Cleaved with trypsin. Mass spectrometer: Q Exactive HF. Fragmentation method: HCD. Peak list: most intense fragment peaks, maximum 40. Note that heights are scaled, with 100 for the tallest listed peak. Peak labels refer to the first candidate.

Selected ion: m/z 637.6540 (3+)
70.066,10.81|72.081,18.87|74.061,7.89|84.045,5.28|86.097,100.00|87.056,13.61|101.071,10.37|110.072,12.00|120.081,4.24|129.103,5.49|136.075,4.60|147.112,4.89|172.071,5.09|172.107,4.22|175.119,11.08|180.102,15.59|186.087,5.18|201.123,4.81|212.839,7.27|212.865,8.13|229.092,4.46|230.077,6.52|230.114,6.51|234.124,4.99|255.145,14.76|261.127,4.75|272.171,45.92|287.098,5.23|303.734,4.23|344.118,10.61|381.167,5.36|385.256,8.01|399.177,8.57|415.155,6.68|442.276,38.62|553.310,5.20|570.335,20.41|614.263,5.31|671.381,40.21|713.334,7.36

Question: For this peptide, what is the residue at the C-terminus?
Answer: Arginine, i.e. R.

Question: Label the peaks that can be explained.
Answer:
70.066 P immonium
72.081 V immonium
74.061 T immonium
84.045 Q-NH3 immonium
86.097 L/I immonium
87.056 a1
101.071 Q immonium
110.072 H immonium
120.081 F immonium
172.071 int GN
175.119 y1
186.087 int QG
229.092 int GGN
230.077 int ND
230.114 int TQ
234.124 a2
255.145 y2-NH3
272.171 y2
287.098 int GND
344.118 int GGND
381.167 b3-H2O
385.256 y3
399.177 b3
442.276 y4
553.310 y5-NH3
570.335 y5
614.263 b6
671.381 y6
713.334 b7

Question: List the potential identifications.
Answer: {"NFHTGGVAGGNDITQGLPR": 0.99}

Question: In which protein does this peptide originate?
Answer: DNA-directed RNA polymerase subunit beta' (rpoC, A0A3F3H2A3), residues 939 to 957.

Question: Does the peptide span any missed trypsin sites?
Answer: Missed cleavages: none.

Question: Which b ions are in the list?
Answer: b3, b6 and b7.

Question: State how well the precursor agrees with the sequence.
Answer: The theoretical m/z is 637.6538, which gives an error of +0.4 ppm.